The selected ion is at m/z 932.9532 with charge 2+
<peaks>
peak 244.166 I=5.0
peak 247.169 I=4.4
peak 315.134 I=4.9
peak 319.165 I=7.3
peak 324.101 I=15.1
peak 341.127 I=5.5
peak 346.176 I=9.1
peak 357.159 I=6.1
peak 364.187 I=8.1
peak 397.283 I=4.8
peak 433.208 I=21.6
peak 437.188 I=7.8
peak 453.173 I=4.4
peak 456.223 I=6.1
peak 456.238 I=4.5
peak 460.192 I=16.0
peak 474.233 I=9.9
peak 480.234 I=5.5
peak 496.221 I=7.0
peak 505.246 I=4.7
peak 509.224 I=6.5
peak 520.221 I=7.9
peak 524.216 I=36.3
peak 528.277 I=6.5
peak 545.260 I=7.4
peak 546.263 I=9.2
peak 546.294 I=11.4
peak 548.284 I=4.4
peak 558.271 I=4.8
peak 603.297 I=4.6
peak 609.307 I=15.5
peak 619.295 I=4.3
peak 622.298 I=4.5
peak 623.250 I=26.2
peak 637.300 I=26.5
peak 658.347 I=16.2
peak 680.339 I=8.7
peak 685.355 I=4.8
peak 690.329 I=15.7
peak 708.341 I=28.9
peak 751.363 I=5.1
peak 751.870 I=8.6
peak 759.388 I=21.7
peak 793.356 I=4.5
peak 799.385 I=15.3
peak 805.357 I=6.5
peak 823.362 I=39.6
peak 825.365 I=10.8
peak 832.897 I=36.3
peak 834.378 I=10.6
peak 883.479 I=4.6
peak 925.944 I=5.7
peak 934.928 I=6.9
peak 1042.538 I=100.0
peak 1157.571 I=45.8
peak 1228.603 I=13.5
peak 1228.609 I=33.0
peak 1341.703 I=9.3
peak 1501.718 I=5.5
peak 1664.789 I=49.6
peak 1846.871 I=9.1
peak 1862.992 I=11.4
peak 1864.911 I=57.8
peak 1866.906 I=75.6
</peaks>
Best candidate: TVYC(cam)LADPSVTLADDPK
Match confidence: high
Molecular formula: C81H129N19O29S; Calculated monoisotopic mass: 1863.8924 Da; Error: -0.3 ppm; Explained intensity: 61%; Protein's organism: Caulobacter vibrioides; Stretches of unproven order: T1-V2, P8-V10, A13-D15, P16-K17
Annotation:
  244.166 y2
  324.101 int. YC(cam)
  346.176 b3-H2O
  364.187 b3
  437.188 int. YC(cam)L
  496.221 a4
  524.216 b4
  545.260 y5
  609.307 a5
  619.295 b5-H2O
  637.300 b5
  658.347 y6
  680.339 a6
  690.329 b6-H2O
  708.341 b6
  751.363 y14^2+
  751.870 y14^2+ 13C
  759.388 y7
  805.357 b7-H2O
  823.362 b7
  832.897 y15^2+
  1042.538 y10
  1157.571 y11
  1228.603 y12
  1341.703 y13
  1501.718 y14
  1664.789 y15
  1864.911 prec

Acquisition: Sample species: Caulobacter vibrioides NA1000. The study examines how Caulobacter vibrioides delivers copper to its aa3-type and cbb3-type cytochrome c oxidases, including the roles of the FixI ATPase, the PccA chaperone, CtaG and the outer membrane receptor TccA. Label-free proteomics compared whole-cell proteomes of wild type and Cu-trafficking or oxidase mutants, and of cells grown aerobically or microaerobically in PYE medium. Sample conditions: strain: NA1000; material: whole cells. Protein cleavage by trypsin. The data come from timsTOF Pro.